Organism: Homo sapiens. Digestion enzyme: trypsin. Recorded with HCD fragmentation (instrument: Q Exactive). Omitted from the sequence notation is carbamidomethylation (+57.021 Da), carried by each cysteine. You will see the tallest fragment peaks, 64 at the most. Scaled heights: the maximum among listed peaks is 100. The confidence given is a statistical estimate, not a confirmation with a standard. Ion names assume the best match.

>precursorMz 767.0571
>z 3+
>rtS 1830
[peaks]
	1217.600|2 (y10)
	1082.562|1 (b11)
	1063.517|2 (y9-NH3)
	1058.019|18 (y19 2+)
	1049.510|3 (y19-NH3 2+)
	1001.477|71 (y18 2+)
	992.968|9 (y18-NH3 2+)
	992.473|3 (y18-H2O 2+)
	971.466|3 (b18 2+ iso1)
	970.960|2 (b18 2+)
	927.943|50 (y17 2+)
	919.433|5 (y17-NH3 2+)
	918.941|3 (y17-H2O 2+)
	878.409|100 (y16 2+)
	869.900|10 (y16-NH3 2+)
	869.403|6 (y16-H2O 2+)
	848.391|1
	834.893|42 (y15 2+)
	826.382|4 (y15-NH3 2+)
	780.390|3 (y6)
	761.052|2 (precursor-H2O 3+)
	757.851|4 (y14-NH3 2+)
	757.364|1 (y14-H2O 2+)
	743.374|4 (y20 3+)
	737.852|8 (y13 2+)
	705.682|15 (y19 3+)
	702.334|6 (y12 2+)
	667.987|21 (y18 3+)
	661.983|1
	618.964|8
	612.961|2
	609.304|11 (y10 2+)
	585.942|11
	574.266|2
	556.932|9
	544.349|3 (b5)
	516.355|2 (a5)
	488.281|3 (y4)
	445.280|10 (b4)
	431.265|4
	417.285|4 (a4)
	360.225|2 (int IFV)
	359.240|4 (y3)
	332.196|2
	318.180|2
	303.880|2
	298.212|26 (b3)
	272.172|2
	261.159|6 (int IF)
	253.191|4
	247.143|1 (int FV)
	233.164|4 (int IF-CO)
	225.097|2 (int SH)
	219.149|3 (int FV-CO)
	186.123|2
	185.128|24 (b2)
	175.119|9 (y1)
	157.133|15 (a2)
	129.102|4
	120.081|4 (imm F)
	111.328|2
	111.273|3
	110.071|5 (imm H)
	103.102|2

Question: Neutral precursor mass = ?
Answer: Take the m/z, subtract 1.00728, multiply what remains by 3, and you get 2298.149 Da.

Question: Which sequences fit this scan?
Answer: ALIFVSHGAGEHSGRYEELAR
ID confidence: 99%
Lower-ranked matches: -